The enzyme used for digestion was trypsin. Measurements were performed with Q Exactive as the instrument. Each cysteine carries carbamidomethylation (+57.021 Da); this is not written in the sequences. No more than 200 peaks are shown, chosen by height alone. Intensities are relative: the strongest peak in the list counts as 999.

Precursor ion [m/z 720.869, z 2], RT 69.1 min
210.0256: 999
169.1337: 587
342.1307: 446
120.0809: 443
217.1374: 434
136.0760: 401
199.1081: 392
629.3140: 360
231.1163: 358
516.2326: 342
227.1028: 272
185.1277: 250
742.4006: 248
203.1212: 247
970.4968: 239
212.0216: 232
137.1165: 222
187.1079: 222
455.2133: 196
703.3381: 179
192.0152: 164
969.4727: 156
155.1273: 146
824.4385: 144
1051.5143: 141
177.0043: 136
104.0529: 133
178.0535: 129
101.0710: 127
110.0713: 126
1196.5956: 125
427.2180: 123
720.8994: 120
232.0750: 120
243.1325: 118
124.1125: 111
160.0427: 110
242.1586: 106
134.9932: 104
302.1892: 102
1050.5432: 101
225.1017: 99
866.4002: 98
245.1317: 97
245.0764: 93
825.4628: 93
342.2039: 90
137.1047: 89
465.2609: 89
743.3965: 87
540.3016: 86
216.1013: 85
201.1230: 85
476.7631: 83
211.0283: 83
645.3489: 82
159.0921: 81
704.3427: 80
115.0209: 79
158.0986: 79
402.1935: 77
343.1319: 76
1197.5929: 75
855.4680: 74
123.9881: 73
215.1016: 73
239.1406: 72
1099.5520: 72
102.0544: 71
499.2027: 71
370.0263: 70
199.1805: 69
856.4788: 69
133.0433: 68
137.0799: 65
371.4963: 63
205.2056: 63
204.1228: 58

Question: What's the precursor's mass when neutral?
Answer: (m/z − 1.00728) × 2 = 1439.723 Da.

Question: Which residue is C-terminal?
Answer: K, that is, lysine.

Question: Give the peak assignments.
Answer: 342.13 is internal-PED; 217.14 is a2; 629.31 is y5; 516.23 is y4; 742.40 is y6; 970.50 is y8; 137.12 is y1-H2O; 455.21 is internal-PEDI; 155.13 is y1; 104.05 is Imm-M; 1196.60 is y10; 242.16 is y2; 245.13 is b2; 342.20 is internal-DII; 402.19 is y3; 343.13 is internal-PED iso1; 1197.59 is y10 iso1; 1099.55 is y9; 102.05 is Imm-E; 499.20 is y4-NH3; 133.04 is Imm-C(cam)

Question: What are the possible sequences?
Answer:
- IMPEDIIINCSK(+8.01): 0.99

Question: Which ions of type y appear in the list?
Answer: y1, y2, y3, y4, y5, y6, y8, y9 and y10.

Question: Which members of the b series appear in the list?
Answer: b2.